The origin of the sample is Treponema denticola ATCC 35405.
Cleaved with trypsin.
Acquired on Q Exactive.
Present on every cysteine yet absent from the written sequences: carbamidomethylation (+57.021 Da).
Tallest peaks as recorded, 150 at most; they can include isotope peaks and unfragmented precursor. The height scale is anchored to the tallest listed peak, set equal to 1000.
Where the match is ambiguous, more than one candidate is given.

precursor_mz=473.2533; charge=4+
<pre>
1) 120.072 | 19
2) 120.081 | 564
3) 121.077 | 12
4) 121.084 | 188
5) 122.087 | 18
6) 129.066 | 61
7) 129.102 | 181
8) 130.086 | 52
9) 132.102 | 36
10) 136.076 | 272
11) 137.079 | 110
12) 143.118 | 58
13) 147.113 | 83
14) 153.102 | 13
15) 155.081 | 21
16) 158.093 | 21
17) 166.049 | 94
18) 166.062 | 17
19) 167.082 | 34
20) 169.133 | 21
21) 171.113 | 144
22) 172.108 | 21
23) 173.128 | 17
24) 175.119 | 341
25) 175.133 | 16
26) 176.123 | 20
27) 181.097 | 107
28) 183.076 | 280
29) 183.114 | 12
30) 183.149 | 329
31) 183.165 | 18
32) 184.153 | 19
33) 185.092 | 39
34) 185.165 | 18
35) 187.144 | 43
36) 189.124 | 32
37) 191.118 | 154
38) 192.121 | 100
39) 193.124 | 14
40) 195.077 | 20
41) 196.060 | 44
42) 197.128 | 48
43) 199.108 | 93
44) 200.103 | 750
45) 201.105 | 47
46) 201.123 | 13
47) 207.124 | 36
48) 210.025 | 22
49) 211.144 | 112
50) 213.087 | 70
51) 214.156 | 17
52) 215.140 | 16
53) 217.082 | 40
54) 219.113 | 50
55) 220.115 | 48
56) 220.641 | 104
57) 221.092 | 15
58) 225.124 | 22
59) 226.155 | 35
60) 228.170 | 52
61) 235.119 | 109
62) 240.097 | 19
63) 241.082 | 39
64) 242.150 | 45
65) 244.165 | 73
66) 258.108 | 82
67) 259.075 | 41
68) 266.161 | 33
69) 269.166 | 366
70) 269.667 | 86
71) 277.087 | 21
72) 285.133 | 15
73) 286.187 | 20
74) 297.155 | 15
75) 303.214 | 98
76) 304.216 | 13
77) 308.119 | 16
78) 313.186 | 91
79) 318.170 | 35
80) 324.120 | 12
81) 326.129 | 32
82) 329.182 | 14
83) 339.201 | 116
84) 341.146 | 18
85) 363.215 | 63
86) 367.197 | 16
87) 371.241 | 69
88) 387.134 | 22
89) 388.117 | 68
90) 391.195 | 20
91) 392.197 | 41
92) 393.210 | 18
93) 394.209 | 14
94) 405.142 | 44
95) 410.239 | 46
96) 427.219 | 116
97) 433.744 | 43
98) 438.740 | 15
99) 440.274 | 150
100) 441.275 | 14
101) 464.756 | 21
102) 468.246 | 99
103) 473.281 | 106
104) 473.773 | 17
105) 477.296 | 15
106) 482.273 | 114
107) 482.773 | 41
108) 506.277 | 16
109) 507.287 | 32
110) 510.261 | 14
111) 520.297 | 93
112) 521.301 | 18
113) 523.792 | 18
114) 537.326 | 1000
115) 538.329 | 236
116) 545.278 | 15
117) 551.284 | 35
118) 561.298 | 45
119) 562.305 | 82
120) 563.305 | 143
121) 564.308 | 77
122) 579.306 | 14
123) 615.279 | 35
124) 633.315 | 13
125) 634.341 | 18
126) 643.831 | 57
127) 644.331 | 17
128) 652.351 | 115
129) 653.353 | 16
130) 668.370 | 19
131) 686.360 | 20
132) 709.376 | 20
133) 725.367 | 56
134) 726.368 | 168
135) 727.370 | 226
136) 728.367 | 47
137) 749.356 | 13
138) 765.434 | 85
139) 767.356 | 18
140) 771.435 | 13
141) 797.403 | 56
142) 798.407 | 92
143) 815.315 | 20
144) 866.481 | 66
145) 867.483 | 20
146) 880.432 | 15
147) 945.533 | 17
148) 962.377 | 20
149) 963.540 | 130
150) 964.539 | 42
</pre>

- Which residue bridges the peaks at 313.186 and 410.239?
  The spacing of 97.053 matches proline (P), whose residue mass is 97.053.

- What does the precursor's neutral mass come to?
  The value is 1888.984 Da, the product of (m/z − 1.00728) and 4.

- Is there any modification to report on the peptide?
  Affirmative: oxidation on M8.

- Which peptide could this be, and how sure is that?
  AQIPIQEM[Oxidation]PTLDPHKR - 99%

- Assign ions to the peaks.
    537.326 y4
  200.103 b2
  269.166 y4^2
  175.119 y1
  183.149 IP-28 internal
  183.076 b2-17
  538.329 y4 13C
  440.274 y3
  171.113 PT-28 internal
  963.540 y8
  339.201 QIP internal
  427.219 PTLD internal
  652.351 y5
  482.273 y8^2
  211.144 IP internal
  235.119 PH internal
  181.097 PT-18 internal
  220.641 y3^2
  468.246 PIQE internal
  303.214 y2
  199.108 PT internal
  520.297 y4-17
  313.186 b3
  269.667 y4^2 13C
  765.434 y6
  258.108 QE internal
  213.087 DP internal
  866.481 y7
  363.215 PHK internal
  197.128 TL-18 internal
  201.105 b2 13C
  410.239 b4
  242.150 QI internal
  405.142 QEM[Oxidation] internal
  187.144 TL-28 internal
  433.744 y7^2
  964.539 y8 13C
  482.773 y8^2 13C
  259.075 EM[Oxidation]-18 internal
  185.092 DP-28 internal
  207.124 PH-28 internal
  318.170 y5-17^2
  615.279 PIQEM[Oxidation] internal
  266.161 HK internal
  387.134 QEM[Oxidation]-18 internal
  158.093 y1-17
  172.108 a2
  277.087 EM[Oxidation] internal
  176.123 y1 13C
  286.187 y2-17
  867.483 y7 13C
  240.097 QE-18 internal
  184.153 IP-28 internal 13C
  634.341 y5-18
  521.301 y4-17 13C
  393.210 b4-17
  214.156 QI-28 internal
  945.533 y8-18
  653.353 y5 13C
  215.140 TL internal
  441.275 y3 13C
  304.216 y2 13C

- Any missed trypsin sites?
  1, C-terminal to K15.

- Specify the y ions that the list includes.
  y1, y2, y3, y4, y5, y6, y7 and y8.

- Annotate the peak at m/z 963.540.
  The ion at m/z 963.540 is y8, corresponding to the last 8 residues (PTLDPHKR), charge 1+.